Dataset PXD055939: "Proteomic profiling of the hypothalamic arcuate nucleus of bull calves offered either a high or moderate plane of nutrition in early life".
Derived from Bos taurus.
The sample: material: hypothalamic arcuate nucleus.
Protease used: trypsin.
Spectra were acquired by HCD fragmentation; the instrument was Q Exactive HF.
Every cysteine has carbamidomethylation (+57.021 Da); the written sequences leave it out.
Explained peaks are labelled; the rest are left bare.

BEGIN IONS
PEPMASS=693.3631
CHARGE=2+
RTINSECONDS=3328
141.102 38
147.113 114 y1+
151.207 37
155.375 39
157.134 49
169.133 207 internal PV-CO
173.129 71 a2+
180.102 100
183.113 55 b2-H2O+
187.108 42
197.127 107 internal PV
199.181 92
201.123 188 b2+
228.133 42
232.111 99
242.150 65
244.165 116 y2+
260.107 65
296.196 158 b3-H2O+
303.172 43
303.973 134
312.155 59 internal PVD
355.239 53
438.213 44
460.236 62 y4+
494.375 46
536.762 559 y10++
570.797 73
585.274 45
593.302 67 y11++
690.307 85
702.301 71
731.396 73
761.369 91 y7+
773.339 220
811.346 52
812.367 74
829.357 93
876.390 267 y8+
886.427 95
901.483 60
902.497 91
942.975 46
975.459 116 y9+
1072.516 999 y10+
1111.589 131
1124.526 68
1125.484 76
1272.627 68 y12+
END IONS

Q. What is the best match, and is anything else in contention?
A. ISIPVDATESEPK, probability 0.99

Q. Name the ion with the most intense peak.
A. m/z 1072.516 = y10+; the last 10 residues (PVDATESEPK), charge 1+.

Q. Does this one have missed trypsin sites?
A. No missed cleavages.

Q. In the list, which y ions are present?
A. y1, y2, y4, y7, y8, y9, y10, y11 and y12.